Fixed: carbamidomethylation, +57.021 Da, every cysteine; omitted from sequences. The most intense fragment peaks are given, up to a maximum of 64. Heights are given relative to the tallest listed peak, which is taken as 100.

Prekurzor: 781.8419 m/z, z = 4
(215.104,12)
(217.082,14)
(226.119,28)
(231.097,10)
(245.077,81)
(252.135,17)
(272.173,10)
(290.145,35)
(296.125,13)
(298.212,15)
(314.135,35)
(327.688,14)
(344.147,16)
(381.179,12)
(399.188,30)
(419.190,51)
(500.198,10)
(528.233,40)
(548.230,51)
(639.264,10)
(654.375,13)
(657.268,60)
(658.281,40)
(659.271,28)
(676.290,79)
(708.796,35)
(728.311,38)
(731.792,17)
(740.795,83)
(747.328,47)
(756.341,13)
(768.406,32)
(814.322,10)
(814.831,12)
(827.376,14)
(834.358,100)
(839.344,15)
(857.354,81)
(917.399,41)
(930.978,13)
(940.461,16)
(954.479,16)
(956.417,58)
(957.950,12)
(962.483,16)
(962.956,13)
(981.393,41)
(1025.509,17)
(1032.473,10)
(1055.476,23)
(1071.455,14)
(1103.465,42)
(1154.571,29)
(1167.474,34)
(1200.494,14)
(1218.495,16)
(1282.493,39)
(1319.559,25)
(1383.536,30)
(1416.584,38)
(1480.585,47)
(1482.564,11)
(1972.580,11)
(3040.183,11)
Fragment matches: 290.145 (y2 +DR) | 419.190 (y3 +E) | 548.230 (y4 +E) | 676.290 (y5 +Q) | 747.328 (y6 +A) | 834.358 (y7 +S) | 981.393 (y8 +M[Oxidation]) | 1167.474 (y10 +GE) | 1282.493 (y11 +D) | 1383.536 (y12 +T) | 1480.585 (y13 +P) | 740.795 (y13++) | 814.322 (y14++ +F) | 298.212 (b3 +VVV) | 954.479 (b9) | 1025.509 (b10 +A) | 1154.571 (b11 +E) | 658.281 (y5-H2O) | 659.271 (y5-NH3) | 917.399 (y8-CH4SO) | 1103.465 (y10-CH4SO) | 1416.584 (y13-CH4SO) | 708.796 (y13-CH4SO++) | 731.792 (y13-H2O++) | 215.104 (internal VD) | 217.082 (internal TD) | 231.097 (internal TE) | 245.077 (internal DE) | 296.125 (internal PTD-H2O) | 314.135 (internal PTD) | 344.147 (internal EVD) | 399.188 (internal PATE) | 500.198 (internal PTDGE) | 528.233 (internal PATEE) | 657.268 (internal PATEEE)
Candidate: VVVPATEEEAEVDEFPTDGEM[Oxidation]SAQEEDR, high
Molecular formula: C129H198N32O56S | Calculated mass: 3123.3350 Da | Matched intensity: 69% | Bonds covered: 16 of 27

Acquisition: The sample was sourced from Homo sapiens. Recorded for this sample: material: cultured colon cancer cells; method: Q Exactive LC-MS/MS. Proteins were proteolysed with trypsin. Precursor fragmentation: HCD.